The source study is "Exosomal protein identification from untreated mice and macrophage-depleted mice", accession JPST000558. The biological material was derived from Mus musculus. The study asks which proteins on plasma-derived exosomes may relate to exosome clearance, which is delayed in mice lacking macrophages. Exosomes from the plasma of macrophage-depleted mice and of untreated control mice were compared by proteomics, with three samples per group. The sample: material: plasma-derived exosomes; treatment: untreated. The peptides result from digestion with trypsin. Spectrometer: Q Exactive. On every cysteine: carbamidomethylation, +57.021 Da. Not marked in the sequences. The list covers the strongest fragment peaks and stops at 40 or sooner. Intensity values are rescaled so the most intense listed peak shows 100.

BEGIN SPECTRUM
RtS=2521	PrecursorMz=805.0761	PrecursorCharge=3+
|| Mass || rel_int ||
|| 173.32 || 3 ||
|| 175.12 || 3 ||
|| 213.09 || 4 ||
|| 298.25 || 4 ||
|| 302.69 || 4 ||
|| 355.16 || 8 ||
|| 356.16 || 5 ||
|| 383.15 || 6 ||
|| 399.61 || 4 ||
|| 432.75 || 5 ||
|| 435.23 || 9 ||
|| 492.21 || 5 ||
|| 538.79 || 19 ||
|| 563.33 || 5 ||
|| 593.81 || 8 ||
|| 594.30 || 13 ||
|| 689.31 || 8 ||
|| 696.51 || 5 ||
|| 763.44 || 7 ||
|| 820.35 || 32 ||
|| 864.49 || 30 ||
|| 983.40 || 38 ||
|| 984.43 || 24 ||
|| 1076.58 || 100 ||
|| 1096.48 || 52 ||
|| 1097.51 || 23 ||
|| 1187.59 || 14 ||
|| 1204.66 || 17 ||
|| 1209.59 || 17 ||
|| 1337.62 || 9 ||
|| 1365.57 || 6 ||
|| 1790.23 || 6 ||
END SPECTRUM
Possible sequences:
  KGGETSEMYLIQPDTSIKPYR 99%
Mods: none; Calculated monoisotopic mass: 2412.1995 Da; Backbone bonds with an ion: 11 of 20; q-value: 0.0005; Protein match: Fibrinogen beta chain (Fgb, Q8K0E8); Species: Mus musculus
Interpreted peaks: 175.12 is y1 | 213.09 is int. PD | 355.16 is b4-NH3 | 432.75 is y7^2 | 435.23 is y3 | 492.21 is b9^2 | 538.79 is y9^2 | 563.33 is y4 | 593.81 is y10-H2O^2 | 594.30 is y10-NH3^2 | 689.31 is b7 | 763.44 is y6 | 820.35 is b8 | 864.49 is y7 | 983.40 is b9 | 1076.58 is y9 | 1096.48 is b10 | 1187.59 is y10-NH3 | 1209.59 is b11 | 1337.62 is b12